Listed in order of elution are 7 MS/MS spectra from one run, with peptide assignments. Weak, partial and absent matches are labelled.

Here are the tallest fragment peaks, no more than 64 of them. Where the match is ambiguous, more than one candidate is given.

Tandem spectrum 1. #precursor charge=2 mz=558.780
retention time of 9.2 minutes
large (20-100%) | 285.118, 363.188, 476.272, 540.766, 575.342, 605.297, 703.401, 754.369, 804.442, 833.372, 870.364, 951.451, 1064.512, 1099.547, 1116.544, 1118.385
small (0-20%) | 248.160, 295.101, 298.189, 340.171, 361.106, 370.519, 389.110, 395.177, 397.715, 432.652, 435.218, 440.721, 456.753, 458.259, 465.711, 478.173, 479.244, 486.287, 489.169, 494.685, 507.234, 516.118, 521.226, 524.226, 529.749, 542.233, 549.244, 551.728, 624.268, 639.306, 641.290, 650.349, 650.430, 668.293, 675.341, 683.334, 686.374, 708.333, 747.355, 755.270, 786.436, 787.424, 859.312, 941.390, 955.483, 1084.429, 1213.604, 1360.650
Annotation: 248.16 is y_2 +TK, 363.19 is y_3 +D, 476.27 is y_4 +I, 575.34 is y_5 +V, 703.40 is y_6 +Q, 804.44 is y_7 +T, 641.29 is b_7, 754.37 is b_8 +I, 458.26 is y_4-H2O, 686.37 is y_6-NH3, 786.44 is y_7-H2O, 787.42 is y_7-NH3, 295.10 is b_4-H2O, 624.27 is b_7-NH3
Proposed peptides: {"AD(-h2o)GSTQVIDTK": 0.50, "ADGS(-h2o)TQVIDTK": 0.35, "anything else": 0.15}
The peaks do not settle the modification site.
Source protein: Dihydrolipoyl dehydrogenase, mitochondrial (Dld, O08749)
Observed mass: 1115.545 Da

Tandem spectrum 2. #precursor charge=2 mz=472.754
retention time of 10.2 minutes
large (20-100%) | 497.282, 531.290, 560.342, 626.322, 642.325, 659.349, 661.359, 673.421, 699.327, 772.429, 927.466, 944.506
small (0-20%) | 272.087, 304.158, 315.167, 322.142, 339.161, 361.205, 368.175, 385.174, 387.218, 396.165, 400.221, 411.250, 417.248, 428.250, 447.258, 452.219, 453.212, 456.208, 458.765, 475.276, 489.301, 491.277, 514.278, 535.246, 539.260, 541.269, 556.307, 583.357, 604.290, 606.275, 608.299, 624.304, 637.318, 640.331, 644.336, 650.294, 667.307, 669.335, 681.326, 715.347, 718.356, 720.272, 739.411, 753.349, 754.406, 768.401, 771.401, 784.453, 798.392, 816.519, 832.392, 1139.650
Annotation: 361.21 is y_3 +DVK, 489.30 is y_4 +K, 560.34 is y_5 +A, 673.42 is y_6 +I, 272.09 is b_2 +(fo)-DQ, 385.17 is b_3 +I, 456.21 is b_4 +A, 699.33 is b_6 +KD, 798.39 is b_7 +V, 784.45 is y_7-NH3, 681.33 is b_6-H2O, 944.51 is p, 315.17 is internal AKD, 428.25 is internal IAKD
Proposed peptides: {"(fo)-DQIAKDVK": 0.65, "anything else": 0.35}
Observed mass: 943.493 Da

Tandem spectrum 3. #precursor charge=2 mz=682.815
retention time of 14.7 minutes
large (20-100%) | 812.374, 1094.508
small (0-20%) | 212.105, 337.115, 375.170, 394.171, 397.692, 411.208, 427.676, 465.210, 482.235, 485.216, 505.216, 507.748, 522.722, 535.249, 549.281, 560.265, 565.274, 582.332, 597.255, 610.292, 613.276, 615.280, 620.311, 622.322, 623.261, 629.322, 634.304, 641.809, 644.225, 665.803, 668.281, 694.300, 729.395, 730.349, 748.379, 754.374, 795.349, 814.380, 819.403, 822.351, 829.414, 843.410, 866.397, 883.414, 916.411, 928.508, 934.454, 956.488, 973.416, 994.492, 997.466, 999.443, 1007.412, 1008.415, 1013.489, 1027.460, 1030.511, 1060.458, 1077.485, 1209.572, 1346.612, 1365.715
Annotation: 485.22 is y_3 +M(ox)YR, 613.28 is y_4 +Q, 812.37 is y_6 +QA, 883.41 is y_7 +A, 997.47 is y_8 +N, 1094.51 is y_9 +P, 1027.46 is b_9, 549.28 is y_4-CH4SO, 748.38 is y_6-CH4SO, 795.35 is y_6-NH3, 866.40 is y_7-NH3, 1030.51 is y_9-CH4SO, 1077.49 is y_9-NH3, 535.25 is b_5-H2O, 212.11 is internal PN, 482.24 is internal PNAQA, 610.29 is internal PNAQAQ
Proposed peptides: {"(fo)-LEPNAQAQM(ox)YR": 0.90}
Modifications: formylation on the N-terminus and oxidation on M9
Chemical formula: C57H89N17O20S
Source protein: AP-2 complex subunit alpha-1 (Ap2a1, P17426)
Observed mass: 1363.615 Da
Order not shown by the fragments: L1-E2, Q6-A7, Y10-R11

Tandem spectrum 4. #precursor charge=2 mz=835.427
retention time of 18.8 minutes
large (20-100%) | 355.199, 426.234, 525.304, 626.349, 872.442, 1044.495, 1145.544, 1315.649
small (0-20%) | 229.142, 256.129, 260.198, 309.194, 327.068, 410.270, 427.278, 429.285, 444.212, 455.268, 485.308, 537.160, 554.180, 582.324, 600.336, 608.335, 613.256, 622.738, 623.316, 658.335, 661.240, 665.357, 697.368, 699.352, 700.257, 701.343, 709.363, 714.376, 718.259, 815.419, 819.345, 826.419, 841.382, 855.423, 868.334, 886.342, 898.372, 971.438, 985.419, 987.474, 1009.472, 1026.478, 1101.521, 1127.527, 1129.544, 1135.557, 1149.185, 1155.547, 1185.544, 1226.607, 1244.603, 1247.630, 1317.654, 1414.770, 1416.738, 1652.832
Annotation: 260.20 is y_2 +LK, 485.31 is y_5 +GPA, 600.34 is y_6 +D, 714.38 is y_7 +N, 815.42 is y_8 +T, 872.44 is y_9 +G, 987.47 is y_10 +D, 1044.50 is y_11 +G, 1145.54 is y_12 +T, 1244.60 is y_13 +V, 1315.65 is y_14 +A, 658.34 is y_14(2+), 256.13 is b_2 +(fo)-QV, 355.20 is b_3 +V, 426.23 is b_4 +A, 525.30 is b_5 +V, 626.35 is b_6 +T, 855.42 is b_9 +GDG, 1185.54 is b_12 +TND, 582.32 is y_6-H2O, 1026.48 is y_11-H2O, 1127.53 is y_12-H2O, 1226.61 is y_13-H2O, 699.35 is y_15-NH3(2+), 608.34 is b_6-H2O, 665.36 is b_7-H2O, 826.42 is p-H2O(2+)
Proposed peptides: {"(fo)-QVVAVTGDGTNDGPALK": 0.90}
Modifications: formylation on the N-terminus
Chemical formula: C70H116N20O27
Observed mass: 1668.839 Da
Order not shown by the fragments: Q1-V2, G13-A15, L16-K17

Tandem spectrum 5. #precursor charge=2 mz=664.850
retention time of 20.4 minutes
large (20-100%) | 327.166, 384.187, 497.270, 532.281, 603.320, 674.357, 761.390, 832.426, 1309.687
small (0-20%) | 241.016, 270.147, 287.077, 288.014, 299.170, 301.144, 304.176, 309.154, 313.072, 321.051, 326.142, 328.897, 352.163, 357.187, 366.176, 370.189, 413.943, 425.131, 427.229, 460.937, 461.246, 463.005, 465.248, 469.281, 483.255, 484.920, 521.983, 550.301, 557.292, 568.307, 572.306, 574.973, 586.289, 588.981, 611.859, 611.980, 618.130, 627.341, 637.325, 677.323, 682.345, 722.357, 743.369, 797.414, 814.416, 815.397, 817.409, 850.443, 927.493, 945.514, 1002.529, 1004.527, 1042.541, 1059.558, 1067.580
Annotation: 461.25 is y_4, 532.28 is y_5 +A, 603.32 is y_6 +A, 674.36 is y_7 +A, 761.39 is y_8 +S, 832.43 is y_9 +A, 945.51 is y_10 +L, 1002.53 is y_11 +G, 1059.56 is y_12 +G, 270.15 is b_3 +(fo)-LGA, 327.17 is b_4 +G, 384.19 is b_5 +G, 497.27 is b_6 +L, 568.31 is b_7 +A, 797.41 is b_10 +SAA, 357.19 is y_3-NH3, 586.29 is y_6-NH3, 814.42 is y_9-H2O, 815.40 is y_9-NH3, 927.49 is y_10-H2O, 309.15 is b_4-H2O, 366.18 is b_5-H2O, 550.30 is b_7-H2O, 637.33 is b_8-H2O, 850.44 is b_11-H2O, 299.17 is a_4
Proposed peptides: {"(fo)-LGAGGLASAAASAQR": 0.90}
Modifications: formylation on the N-terminus
Chemical formula: C54H93N19O20
Source protein: Proline-rich transmembrane protein 1 (Prrt1, O35449)
Observed mass: 1327.685 Da
Order not shown by the fragments: L1-A3, S12-R15

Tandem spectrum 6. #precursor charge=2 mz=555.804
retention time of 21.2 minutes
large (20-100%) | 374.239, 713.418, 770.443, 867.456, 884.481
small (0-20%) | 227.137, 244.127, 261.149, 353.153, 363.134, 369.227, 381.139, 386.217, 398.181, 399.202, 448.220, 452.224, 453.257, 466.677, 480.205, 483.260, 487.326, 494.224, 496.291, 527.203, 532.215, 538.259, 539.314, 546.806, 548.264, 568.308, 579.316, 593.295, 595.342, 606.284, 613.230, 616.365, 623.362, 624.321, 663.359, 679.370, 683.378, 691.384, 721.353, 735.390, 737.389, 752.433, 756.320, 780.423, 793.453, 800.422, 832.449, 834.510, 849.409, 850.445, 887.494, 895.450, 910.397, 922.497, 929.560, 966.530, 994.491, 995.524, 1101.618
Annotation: 374.24 is y_3 +LNK, 487.33 is y_4 +I, 616.37 is y_5 +E, 713.42 is y_6 +P, 770.44 is y_7 +G, 884.48 is y_8 +N, 227.14 is b_2 +(fo)-VV, 737.39 is b_7, 244.13 is y_2-NH3, 752.43 is y_7-H2O, 867.46 is y_8-NH3, 966.53 is y_9-NH3, 606.28 is b_6-H2O, 832.45 is b_8-H2O, 546.81 is p-H2O(2+)
Proposed peptides: {"(fo)-VVNGPEILNK": 0.85, "anything else": 0.15}
Modifications: formylation on the N-terminus
Chemical formula: C49H83N13O16
Source protein: Vesicle-fusing ATPase (Nsf, P46460)
Observed mass: 1109.593 Da
Order not shown by the fragments: V1-V2, L8-K10

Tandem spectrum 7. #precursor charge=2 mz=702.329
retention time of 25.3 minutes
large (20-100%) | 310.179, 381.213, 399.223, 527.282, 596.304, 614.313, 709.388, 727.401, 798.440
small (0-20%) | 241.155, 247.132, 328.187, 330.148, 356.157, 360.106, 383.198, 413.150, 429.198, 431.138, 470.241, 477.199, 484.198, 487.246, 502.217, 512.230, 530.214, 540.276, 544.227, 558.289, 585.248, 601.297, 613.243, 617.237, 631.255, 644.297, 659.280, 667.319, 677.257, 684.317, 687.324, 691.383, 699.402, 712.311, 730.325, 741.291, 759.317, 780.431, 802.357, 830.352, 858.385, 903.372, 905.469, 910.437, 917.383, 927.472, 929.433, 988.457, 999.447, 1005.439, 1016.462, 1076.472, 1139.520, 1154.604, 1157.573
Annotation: 247.13 is y_2 +VE, 677.26 is y_6, 1005.44 is y_9 +QSL, 1076.47 is y_10 +A, 241.16 is b_2 +(fo)-IV, 328.19 is b_3 +S, 399.22 is b_4 +A, 527.28 is b_5 +Q, 614.31 is b_6 +S, 727.40 is b_7 +L, 798.44 is b_8 +A, 927.47 is b_9 +E, 310.18 is b_3-H2O, 381.21 is b_4-H2O, 596.30 is b_6-H2O, 709.39 is b_7-H2O, 780.43 is b_8-H2O, 1139.52 is b_11-H2O, 699.40 is a_7, 360.11 is internal EDD, 429.20 is internal LAED, 431.14 is internal AEDD
Proposed peptides: {"(fo)-IVSAQSLAEDDVE": 0.90}
Modifications: formylation on the N-terminus
Chemical formula: C58H94N14O26
Source protein: Mitochondrial import receptor subunit TOM20 homolog (Tomm20, Q9DCC8)
Observed mass: 1402.643 Da
Order not shown by the fragments: I1-V2, V12-E13

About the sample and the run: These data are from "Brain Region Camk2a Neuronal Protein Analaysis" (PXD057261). Sample species: Mus musculus. Sample conditions: extract: BONCAT-labelled protein enrichment (DBCO beads). Proteins were subjected to digestion with trypsin. Mass spectrometer used: timsTOF Pro.